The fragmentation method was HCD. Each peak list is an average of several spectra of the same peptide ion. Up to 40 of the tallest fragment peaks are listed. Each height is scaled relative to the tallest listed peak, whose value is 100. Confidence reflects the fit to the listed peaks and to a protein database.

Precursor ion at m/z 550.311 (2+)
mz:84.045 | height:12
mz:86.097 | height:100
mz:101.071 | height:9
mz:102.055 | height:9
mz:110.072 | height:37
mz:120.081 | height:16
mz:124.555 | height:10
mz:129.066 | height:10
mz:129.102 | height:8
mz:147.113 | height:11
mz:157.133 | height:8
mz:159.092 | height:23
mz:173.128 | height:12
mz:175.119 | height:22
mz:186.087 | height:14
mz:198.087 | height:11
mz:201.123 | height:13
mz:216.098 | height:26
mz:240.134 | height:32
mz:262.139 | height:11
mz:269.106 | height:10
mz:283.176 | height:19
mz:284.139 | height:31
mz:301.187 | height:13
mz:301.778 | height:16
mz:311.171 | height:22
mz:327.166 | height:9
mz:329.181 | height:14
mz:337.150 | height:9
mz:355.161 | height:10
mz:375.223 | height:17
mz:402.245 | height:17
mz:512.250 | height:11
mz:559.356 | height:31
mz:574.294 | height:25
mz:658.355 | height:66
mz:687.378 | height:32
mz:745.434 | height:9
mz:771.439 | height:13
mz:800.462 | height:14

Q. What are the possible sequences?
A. AGSLIPWIDK [99%]

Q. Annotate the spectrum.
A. 86.097 imm L/I, 658.355 y5, 284.139 internal PW, 216.098 b3, 159.092 imm W, 311.171 b4-H2O, 375.223 y3, 329.181 b4, 771.439 y6, 301.187 a4, 201.123 internal SL, 173.128 internal SL-CO, 262.139 y2, 198.087 b3-H2O, 512.250 internal PWID, 147.113 y1, 129.066 b2, 101.071 a2, 129.102 y1-H2O

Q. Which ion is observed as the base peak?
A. The m/z 86.097 peak is imm L/I, meaning the immonium ion of leucine or isoleucine.

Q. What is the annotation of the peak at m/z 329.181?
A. m/z: 329.181 | Ion: b4 | Description: the first 4 residues (AGSL), charge 1+

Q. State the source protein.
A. Aspartate-semialdehyde dehydrogenase (asd, P0A9Q9), residues 223 to 232.

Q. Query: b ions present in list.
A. b2, b3 and b4.